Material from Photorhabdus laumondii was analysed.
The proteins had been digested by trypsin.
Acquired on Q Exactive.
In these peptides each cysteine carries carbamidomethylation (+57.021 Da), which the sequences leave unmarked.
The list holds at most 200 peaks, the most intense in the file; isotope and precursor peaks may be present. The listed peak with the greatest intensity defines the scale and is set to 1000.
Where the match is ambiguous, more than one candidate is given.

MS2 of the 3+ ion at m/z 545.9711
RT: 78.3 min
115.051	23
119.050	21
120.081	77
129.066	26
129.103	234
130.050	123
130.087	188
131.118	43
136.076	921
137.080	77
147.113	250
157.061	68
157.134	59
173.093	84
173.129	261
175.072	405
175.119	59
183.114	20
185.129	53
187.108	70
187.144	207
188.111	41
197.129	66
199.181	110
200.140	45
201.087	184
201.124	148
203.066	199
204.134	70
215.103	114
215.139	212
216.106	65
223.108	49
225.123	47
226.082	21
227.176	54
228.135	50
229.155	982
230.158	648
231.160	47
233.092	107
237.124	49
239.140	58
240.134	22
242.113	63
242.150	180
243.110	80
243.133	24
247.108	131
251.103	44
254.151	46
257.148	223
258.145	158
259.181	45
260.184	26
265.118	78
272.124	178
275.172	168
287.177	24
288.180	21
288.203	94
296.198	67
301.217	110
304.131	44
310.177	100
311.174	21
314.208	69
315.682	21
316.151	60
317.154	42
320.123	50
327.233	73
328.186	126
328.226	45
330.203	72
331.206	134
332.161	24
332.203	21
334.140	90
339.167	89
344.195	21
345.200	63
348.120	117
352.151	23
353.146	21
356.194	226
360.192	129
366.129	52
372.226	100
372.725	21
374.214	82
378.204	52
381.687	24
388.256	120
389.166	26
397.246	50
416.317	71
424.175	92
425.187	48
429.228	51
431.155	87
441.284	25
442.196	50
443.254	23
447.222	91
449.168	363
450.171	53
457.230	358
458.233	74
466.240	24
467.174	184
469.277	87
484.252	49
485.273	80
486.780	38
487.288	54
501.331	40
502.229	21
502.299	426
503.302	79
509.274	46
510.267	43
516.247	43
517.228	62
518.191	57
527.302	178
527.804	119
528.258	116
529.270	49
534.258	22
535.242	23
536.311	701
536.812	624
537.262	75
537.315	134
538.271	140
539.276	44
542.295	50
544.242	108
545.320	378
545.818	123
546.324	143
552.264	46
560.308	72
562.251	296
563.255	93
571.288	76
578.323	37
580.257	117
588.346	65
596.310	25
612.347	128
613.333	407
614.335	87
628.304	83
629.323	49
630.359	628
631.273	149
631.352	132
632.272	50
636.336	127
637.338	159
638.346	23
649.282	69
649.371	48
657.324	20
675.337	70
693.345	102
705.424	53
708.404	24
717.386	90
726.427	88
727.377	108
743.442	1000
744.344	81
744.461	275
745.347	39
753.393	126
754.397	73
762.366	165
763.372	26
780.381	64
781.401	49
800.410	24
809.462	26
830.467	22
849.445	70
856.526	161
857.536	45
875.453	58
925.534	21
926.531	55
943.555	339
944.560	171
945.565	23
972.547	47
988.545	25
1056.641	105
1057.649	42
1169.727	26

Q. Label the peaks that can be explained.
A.
147.113 → y1
275.172 → y2
388.256 → y3
502.299 → y4
630.359 → y5
315.682 → y5²⁺
743.442 → y6
372.226 → y6²⁺
856.526 → y7
943.555 → y8
1056.641 → y9
1169.727 → y10
203.066 → b2
366.129 → b3
467.174 → b4
580.257 → b5
693.345 → b6
780.381 → b7
129.103 → y1-H2O
130.087 → y1-NH3
258.145 → y2-NH3
485.273 → y4-NH3
613.333 → y5-NH3
926.531 → y8-NH3
348.120 → b3-H2O
449.168 → b4-H2O
562.251 → b5-H2O
675.337 → b6-H2O
762.366 → b7-H2O
875.453 → b8-H2O
988.545 → b9-H2O
175.072 → a2
552.264 → a5
173.129 → int. LS-CO
183.114 → int. LS-H2O
187.144 → int. TL-CO
197.129 → int. TL-H2O
199.181 → int. LL-CO
200.140 → int. NL-CO
201.124 → int. LS
215.139 → int. TL
223.108 → int. SY-CO
227.176 → int. LL
228.135 → int. NL
233.092 → int. SY-H2O
237.124 → int. YT-CO
242.150 → int. LQ
243.110 → int. QN
247.108 → int. YT-H2O
251.103 → int. SY
265.118 → int. YT
296.198 → int. LLS-H2O
314.208 → int. LLS
328.226 → int. TLL
334.140 → int. SYT-H2O
352.151 → int. SYT
356.194 → int. LQN
360.192 → int. YTL-H2O
378.204 → int. YTL
469.277 → int. ILQN
484.252 → int. QNLQ
136.076 → Y immonium
137.080 → Y immonium M+1
372.725 → y6²⁺ M+1
450.171 → b4-H2O M+1
503.302 → y4 M+1
563.255 → b5-H2O M+1
614.335 → y5-NH3 M+1
631.352 → y5 M+1
763.372 → b7-H2O M+1
857.536 → y7 M+1
944.560 → y8 M+1
945.565 → y8 M+2
1057.649 → y9 M+1

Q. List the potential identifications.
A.
1. DSYTLLSILQNLQK (confidence 0.99)

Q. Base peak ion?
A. That's y6 at m/z 743.442, in other words the last 6 residues (LQNLQK), charge 1+.